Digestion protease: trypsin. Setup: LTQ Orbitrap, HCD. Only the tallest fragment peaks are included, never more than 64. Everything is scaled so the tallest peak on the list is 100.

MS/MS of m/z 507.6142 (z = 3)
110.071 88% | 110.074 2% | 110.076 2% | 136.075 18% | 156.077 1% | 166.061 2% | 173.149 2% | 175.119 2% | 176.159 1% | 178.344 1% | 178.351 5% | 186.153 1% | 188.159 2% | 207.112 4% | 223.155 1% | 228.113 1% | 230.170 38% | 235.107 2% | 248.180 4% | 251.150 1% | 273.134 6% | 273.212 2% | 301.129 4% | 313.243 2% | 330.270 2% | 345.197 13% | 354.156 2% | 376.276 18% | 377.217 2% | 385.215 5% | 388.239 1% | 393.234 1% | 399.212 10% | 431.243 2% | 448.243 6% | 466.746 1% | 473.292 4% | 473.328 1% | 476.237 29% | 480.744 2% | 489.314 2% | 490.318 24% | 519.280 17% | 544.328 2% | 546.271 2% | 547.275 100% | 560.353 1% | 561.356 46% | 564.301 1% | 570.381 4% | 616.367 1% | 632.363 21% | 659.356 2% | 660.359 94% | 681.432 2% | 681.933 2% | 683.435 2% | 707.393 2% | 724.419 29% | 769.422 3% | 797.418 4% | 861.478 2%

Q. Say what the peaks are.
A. 110.071 (imm H); 136.075 (imm Y); 207.112 (internal YA-CO); 223.155 (internal LH-CO); 230.170 (whole tag); 235.107 (internal YA); 251.150 (internal LH); 273.134 (internal HY-CO); 301.129 (internal HY); 345.197 (b1); 376.276 (y1); 399.212 (b5^2+); 431.243 (y5^2+); 448.243 (a2); 473.292 (y2-NH3); 476.237 (b2); 480.744 (b6^2+); 490.318 (y2); 519.280 (a3); 544.328 (y3-NH3); 547.275 (b3); 561.356 (y3); 632.363 (a4); 660.359 (b4); 707.393 (y4-NH3); 724.419 (y4); 769.422 (a5); 797.418 (b5); 861.478 (y5)

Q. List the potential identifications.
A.
- [+229.1629]-DMALHYANK[+229.1629], almost certain

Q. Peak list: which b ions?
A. b1, b2, b3, b4, b5 and b6.

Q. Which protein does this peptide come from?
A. T-complex protein 1 subunit theta (CCT8, P50990, Homo sapiens), residues 299 to 307.

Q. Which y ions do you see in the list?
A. y1, y2, y3, y4 and y5.

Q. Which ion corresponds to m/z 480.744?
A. m/z 480.744 is labelled b6^2+, which refers to the first 6 residues (DMALHY), charge 2+.